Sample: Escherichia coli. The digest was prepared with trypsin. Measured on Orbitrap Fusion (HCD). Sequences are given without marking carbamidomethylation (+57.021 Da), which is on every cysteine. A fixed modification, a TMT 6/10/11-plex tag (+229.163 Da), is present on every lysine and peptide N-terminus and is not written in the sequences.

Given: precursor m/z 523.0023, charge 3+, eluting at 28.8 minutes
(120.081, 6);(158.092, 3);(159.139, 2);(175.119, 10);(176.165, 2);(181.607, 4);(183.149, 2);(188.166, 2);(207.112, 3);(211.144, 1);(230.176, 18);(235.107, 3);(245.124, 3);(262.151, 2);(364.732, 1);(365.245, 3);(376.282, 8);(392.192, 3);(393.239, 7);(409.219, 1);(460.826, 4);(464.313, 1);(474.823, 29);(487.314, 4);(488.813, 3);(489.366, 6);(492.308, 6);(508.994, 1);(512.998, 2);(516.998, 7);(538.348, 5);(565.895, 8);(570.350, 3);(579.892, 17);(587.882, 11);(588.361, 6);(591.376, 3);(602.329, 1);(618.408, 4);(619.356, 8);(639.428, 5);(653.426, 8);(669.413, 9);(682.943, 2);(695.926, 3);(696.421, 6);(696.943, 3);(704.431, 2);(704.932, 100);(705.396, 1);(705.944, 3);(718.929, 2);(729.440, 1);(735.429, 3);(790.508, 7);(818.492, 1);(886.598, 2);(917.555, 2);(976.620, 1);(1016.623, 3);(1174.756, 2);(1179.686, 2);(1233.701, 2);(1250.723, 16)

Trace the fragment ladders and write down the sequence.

The precursor sits at m/z 523.0023 with charge 3+, so the neutral mass is 1565.985 Da.

y ions read from the C-terminal end; the starting point is water plus a proton (19.018):
y1 175.119: +156.101 = R
y2 262.151: +87.032 = S
y3 409.219: +147.068 = F
y5 619.356: +210.137 = a gap that may be L/I + P (this step gives no order)
y6 976.620: +357.264 = K(+229.16)
y8 1174.756: +198.136 = possibly V + V
Mass difference, last y ion to MH+: 392.24 = Y with the terminal +229.16

From the N-terminus, the b series, with one proton (1.007) as its origin:
b1 393.239: +392.232 = Y with the terminal +229.16
b2 492.308: +99.069 = V
b3 591.376: +99.068 = V

Together the steps give YVVK[210.137]FSR, with each open stretch written as its mass.

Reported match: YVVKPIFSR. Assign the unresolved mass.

PI weighs 210.137, for the gap of 210.137.
Its calculated mass is 1565.970 Da, and the precursor gives 1565.985.

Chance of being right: 0.99
Assignments: 120.081 = imm. F, 158.092 = y1-NH3, 175.119 = y1, 245.124 = y2-NH3, 262.151 = y2, 365.245 = a1, 392.192 = y3-NH3, 393.239 = b1, 409.219 = y3, 464.313 = a2, 474.823 = b4++, 488.813 = y6++, 492.308 = b2, 516.998 = precursor-H2O+++, 538.348 = y7++, 579.892 = b6++, 587.882 = y8++, 591.376 = b3, 602.329 = y5-NH3, 619.356 = y5, 653.426 = b7++, 696.943 = b8++, 976.620 = y6, 1174.756 = y8